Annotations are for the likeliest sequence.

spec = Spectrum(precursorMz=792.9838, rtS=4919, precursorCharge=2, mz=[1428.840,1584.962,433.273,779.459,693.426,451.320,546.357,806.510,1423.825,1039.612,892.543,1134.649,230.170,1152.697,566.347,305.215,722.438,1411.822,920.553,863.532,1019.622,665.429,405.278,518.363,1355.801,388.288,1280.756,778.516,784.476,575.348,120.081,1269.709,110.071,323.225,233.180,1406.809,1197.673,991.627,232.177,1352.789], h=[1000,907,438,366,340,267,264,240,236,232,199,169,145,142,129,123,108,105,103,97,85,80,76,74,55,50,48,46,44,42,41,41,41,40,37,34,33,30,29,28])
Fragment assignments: 451.320: y1 +K(tmtpro), 566.347: y2 +D, 722.438: y4 +GV, 779.459: y5 +G, 892.543: y6 +L, 1039.612: y7 +F, 1152.697: y8 +I, 433.273: b1 +(tmtpro)-Q, 546.357: b2 +I, 693.426: b3 +F, 806.510: b4 +L, 863.532: b5 +G, 920.553: b6 +G, 1019.622: b7 +V, 1134.649: b8 +D, 405.278: a1, 518.363: a2, 665.429: a3, 778.516: a4, 991.627: a7, 784.476: precursor-NH3 2+, 1584.962: precursor, 120.081: Imm-F, 305.215: whole tag
First choice: (tmtpro)-QIFLGGVDK(tmtpro)
ID confidence: almost certain
Modifications: a TMTpro tag on the N-terminus and a TMTpro tag on K9
Calculated mass: 1583.9532 Da
Mass error: -0.1 ppm
Share of listed intensity explained: 70%
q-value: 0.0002
Residues whose order the peaks leave open: none

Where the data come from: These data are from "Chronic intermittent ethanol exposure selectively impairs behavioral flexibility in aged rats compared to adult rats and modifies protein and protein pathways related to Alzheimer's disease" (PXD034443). The sample was sourced from Rattus norvegicus. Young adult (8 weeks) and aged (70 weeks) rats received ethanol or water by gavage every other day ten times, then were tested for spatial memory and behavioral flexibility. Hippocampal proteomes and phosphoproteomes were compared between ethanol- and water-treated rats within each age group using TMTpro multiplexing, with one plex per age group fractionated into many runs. Experimental condition: material: hippocampus; time: young adult (8 weeks old at start); tmt mix: ethanol gavage and water gavage rats; fraction: 2. The proteins had been digested by trypsin. Mass spectrometer: Q Exactive HF.